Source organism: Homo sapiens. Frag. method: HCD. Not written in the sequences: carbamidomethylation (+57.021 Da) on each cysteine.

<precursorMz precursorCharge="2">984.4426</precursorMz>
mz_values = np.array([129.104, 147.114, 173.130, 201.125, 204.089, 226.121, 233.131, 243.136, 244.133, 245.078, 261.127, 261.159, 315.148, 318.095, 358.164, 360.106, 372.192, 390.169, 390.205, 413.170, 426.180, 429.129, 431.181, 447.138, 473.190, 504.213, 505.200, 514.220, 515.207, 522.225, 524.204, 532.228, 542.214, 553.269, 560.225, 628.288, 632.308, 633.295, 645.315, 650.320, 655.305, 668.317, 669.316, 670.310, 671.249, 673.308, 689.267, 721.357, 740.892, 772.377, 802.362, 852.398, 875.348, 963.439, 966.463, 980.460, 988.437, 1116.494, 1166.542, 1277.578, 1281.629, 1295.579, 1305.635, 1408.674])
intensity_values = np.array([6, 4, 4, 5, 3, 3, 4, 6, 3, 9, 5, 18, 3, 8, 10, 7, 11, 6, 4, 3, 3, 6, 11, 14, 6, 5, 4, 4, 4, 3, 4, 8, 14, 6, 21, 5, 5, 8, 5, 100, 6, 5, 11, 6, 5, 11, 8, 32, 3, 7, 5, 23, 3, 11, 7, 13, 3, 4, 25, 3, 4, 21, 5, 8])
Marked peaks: 650.320 -> y(5); 721.357 -> y(6); 1166.542 -> y(9); 852.398 -> y(7); 1295.579 -> y(10); 560.225 -> b(5); 261.159 -> y(2); 542.214 -> b(5)-H2O; 447.138 -> SDDE internal; 980.460 -> y(8); 673.308 -> b(6); 963.439 -> y(8)-NH3; 372.192 -> y(3)-H2O; 431.181 -> b(4); 358.164 -> DEI internal; 245.078 -> DE internal; 633.295 -> y(5)-NH3; 532.228 -> a(5); 318.095 -> SDD internal; 1408.674 -> y(11); 360.106 -> DDE internal; 243.136 -> EI internal; 473.190 -> DDEI internal; 553.269 -> y(4); 655.305 -> b(6)-H2O; 129.104 -> y(1)-H2O; 390.169 -> PYE internal; 632.308 -> y(5)-H2O; 201.125 -> b(2); 504.213 -> PYEN internal; 261.127 -> PY internal; 802.362 -> b(7); 645.315 -> a(6); 390.205 -> y(3); 233.131 -> PY-CO internal; 173.130 -> a(2); 1116.494 -> b(9); 147.114 -> y(1); 1277.578 -> y(10)-H2O; 988.437 -> b(8); 413.170 -> b(4)-H2O; 315.148 -> WQ internal; 244.133 -> y(2)-NH3
Shortlist: {"LSDDEIEWQMAPYENK": "99%"}
PTMs: none
Monoisotopic mass: 1966.8619 Da
Matched intensity: 82%
Backbone bonds with an ion: 13 of 15
Protein: Disintegrin and metalloproteinase domain-containing protein 30 (ADAM30, Q9UKF2)
Location: 174-189
Observed mass: 1966.871 Da